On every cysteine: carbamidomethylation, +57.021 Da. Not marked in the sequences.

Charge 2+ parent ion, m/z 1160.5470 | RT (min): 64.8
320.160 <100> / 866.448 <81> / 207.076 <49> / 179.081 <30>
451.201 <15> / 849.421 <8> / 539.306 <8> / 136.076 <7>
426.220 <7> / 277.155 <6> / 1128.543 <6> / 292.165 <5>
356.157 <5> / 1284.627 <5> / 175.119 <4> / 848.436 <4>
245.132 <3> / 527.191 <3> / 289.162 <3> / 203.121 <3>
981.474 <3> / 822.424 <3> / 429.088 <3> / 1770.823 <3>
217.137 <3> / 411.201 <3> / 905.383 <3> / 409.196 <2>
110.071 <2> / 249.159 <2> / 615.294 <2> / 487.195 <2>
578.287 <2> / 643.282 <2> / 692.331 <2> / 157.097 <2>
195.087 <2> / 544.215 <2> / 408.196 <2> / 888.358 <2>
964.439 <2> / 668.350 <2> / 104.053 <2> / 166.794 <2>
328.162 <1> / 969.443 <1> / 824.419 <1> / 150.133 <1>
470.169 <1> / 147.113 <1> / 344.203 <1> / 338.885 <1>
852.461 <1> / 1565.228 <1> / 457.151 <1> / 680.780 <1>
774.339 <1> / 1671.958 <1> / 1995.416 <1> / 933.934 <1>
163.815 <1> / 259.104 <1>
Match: [+43.0058]-YIMVPSGNMGVFDPTEIHNR [99%]
Modifications: carbamylation on the N-terminus; Calculated mass: 2319.0776 Da; Mass error: +0.8 ppm; Share of listed intensity explained: 86%; Bonds covered: 13 of 19
Ion assignments:
175.12: y1 +R
289.16: y2 +N
426.22: y3 +H
539.31: y4 +I
668.35: y5 +E
866.45: y7 +PT
981.47: y8 +D
1128.54: y9 +F
1284.63: y11 +GV
1770.82: y16
207.08: b1 +[+43.0058]-Y
320.16: b2 +I
451.20: b3 +M
409.20: y3-NH3
848.44: y7-H2O
849.42: y7-NH3
179.08: a1
292.17: a2
157.10: internal GV
217.14: internal IM-CO
245.13: internal IM
259.10: internal SGN
344.20: internal IMV
356.16: internal PSGN
487.20: internal PSGNM
544.22: internal PSGNMG
692.33: internal PTEIHN
104.05: imm M
110.07: imm H
136.08: imm Y

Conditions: The specimen is from Homo sapiens. Sample details: clinical group: histologically normal; time: adult; material: CD4+ T cells; extract: basic reversed-phase peptide fractionation; method: basic reversed-phase fractionation, LTQ Orbitrap Velos; fraction: 13. Protein digestion was performed with trypsin. The fragments were produced by HCD.